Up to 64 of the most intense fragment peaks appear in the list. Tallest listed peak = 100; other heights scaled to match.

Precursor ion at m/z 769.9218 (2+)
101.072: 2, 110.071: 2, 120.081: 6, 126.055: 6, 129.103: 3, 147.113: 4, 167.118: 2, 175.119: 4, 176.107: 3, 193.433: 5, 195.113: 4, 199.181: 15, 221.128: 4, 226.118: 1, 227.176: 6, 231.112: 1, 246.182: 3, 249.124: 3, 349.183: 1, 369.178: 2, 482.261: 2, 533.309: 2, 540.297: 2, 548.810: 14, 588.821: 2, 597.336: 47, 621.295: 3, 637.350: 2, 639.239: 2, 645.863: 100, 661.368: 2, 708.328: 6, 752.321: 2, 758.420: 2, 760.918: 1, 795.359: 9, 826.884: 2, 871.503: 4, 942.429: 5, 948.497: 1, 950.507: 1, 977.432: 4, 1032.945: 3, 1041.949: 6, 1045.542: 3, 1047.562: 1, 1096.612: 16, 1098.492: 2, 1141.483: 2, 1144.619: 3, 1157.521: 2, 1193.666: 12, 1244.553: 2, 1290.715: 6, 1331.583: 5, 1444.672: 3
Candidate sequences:
* FTPPPQLQQQQVK [99%]
Chemical formula: C70H111N19O20
Calculated mass: 1537.8253 Da
Precursor error: +2.4 ppm
Taxon: Homo sapiens
Residues the ladder does not order: F1-T2, P5-Q6
Matched peaks:
101.07  imm Q
120.08  imm F
129.10  y1-H2O
147.11  y1
167.12  internal-PP-CO
195.11  internal-PP
221.13  a2
226.12  internal-PQ
231.11  b2-H2O
246.18  y2
249.12  b2
533.31  internal-PPPQL
540.30  y9-NH3^2
548.81  y9^2
588.82  y10-NH3^2
597.34  y10^2
637.35  y11-NH3^2
645.86  y11^2
661.37  internal-PPPQLQ
758.42  y6
760.92  parent-H2O^2
871.50  y7
1096.61  y9
1193.67  y10
1290.72  y11

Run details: Species of origin: Homo sapiens. Recorded for this sample: material: saliva; clinical group: healthy; fraction: 1. Precursor fragmentation: HCD.